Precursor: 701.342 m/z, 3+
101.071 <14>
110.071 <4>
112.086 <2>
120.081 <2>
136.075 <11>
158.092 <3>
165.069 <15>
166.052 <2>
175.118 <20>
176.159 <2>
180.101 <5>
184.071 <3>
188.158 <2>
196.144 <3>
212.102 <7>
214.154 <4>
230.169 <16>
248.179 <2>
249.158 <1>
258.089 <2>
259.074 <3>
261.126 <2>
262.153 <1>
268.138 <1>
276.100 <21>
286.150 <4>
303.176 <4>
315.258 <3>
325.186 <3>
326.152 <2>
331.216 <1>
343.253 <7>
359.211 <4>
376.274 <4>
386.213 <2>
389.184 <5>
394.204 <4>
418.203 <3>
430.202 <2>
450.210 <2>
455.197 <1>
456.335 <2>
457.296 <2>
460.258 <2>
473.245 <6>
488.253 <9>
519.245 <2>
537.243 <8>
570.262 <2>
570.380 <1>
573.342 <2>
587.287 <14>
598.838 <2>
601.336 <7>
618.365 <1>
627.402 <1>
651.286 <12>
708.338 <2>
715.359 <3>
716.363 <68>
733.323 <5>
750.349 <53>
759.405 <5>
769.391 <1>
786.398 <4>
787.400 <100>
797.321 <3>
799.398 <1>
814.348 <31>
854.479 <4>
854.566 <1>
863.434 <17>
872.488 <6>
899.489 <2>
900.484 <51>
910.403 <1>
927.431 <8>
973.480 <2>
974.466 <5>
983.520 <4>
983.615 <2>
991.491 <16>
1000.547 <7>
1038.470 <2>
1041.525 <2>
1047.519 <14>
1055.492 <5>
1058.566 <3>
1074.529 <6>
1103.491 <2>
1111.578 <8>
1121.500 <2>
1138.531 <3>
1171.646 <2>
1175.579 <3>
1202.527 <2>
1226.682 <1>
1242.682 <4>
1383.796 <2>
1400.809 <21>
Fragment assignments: {"101.071": "imm Q", "112.086": "imm R-17", "136.075": "imm Y", "158.092": "y1-17", "175.118": "y1", "230.169": "cleaved tag", "261.126": "internal-IM[Oxidation]", "276.100": "internal-M[Oxidation]Q", "286.150": "y2-17", "303.176": "y2", "331.216": "a1", "359.211": "b1", "386.213": "y3-64", "389.184": "internal-IM[Oxidation]Q", "450.210": "y3", "460.258": "a2", "473.245": "y4-64", "488.253": "b2", "519.245": "y8-18^2+", "537.243": "y4", "573.342": "a3", "587.287": "y5-64", "601.336": "b3", "651.286": "y5", "716.363": "b4", "750.349": "y6-64", "759.405": "a5", "769.391": "b5-18", "787.400": "b5", "797.321": "y6-17", "814.348": "y6", "863.434": "y7-64", "872.488": "a6", "900.484": "b6", "910.403": "y7-17", "927.431": "y7", "983.520": "b7-64", "991.491": "y8-64", "1038.470": "y8-17", "1047.519": "b7", "1055.492": "y8", "1111.578": "b8-64", "1138.531": "y9-64", "1175.579": "b8", "1202.527": "y9"}
Suggested sequence: [TMT6plex]-EELDAIM[Oxidation]QIYNSM[Oxidation]QR (0.99)
Calculated mass: 2101.0023 Da; Intensity explained: 76%; Backbone bonds with an ion: 14 of 14; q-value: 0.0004; From protein: Fibrillar collagen NC1 domain-containing protein (NEMVEDRAFT_v1g240903, A7RV65); Protein positions: 115-129; Order not shown by the fragments: none

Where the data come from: Organism of origin: Nematostella vectensis. Conditions of this sample: material: decellularized mesoglea (extracellular matrix). Protein cleavage by trypsin. The spectra were recorded on Q Exactive.